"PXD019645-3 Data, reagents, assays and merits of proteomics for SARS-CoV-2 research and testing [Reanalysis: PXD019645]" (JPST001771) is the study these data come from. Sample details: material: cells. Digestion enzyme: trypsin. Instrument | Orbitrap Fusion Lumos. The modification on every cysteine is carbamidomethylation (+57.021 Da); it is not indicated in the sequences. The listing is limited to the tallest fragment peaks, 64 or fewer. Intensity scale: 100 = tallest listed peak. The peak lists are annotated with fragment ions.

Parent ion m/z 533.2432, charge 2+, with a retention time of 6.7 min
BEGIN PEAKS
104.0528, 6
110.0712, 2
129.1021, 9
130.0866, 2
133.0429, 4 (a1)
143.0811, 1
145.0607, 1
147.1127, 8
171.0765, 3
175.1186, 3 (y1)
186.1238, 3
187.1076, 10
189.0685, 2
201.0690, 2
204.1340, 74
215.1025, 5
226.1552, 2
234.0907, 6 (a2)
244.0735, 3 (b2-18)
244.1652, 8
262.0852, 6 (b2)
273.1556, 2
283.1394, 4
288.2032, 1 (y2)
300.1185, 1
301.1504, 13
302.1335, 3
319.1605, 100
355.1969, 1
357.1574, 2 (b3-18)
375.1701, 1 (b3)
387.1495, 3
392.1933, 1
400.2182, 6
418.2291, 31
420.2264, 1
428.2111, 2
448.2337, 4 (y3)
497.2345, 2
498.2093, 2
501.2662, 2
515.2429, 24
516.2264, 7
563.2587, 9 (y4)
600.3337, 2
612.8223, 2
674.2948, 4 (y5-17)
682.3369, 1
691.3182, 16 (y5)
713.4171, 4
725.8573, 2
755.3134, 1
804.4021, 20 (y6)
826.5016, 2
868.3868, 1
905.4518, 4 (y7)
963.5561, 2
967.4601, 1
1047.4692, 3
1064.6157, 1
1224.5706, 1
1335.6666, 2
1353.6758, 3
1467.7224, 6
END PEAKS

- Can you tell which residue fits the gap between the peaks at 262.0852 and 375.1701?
  The spacing comes out at 113.0849. That corresponds to leucine or isoleucine (L/I), residue mass 113.0841.

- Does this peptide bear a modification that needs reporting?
  The answer is no.

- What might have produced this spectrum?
  CTLQDCLR (prob. 0.99)

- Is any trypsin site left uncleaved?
  Zero missed sites.